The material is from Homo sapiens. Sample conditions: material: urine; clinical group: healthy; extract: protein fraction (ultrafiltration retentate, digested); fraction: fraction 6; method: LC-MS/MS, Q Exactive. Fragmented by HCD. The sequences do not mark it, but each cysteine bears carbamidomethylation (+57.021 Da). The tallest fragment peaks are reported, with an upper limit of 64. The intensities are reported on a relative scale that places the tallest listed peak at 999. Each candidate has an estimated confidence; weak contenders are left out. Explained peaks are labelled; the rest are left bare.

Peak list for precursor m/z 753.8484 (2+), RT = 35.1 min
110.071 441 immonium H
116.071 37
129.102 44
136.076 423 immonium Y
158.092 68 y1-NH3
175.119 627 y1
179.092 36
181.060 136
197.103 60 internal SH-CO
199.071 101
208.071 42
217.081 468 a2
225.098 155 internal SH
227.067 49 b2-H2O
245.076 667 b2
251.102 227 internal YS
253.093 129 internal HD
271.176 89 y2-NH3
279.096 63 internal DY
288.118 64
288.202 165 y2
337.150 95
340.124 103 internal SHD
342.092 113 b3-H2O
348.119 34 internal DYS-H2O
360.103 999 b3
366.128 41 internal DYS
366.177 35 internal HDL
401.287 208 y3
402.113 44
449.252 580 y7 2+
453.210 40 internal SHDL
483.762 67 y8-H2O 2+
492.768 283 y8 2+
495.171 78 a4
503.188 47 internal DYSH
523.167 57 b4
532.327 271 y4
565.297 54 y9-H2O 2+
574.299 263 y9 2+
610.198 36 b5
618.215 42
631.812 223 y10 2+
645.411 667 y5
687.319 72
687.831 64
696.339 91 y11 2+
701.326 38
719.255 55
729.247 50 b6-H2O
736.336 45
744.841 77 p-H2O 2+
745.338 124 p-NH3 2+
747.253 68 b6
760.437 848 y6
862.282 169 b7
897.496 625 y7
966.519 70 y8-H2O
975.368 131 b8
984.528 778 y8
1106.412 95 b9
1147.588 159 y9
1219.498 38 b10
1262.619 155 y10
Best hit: DEDYSHDLMLLR
P(correct): 99%
Modified residues: none; Error: +0.1 ppm; Matched intensity: 93%; Bond coverage: 11 of 11; Protein's organism: Homo sapiens; Measured neutral mass: 1505.682 Da; Order not fixed by the main ion series: none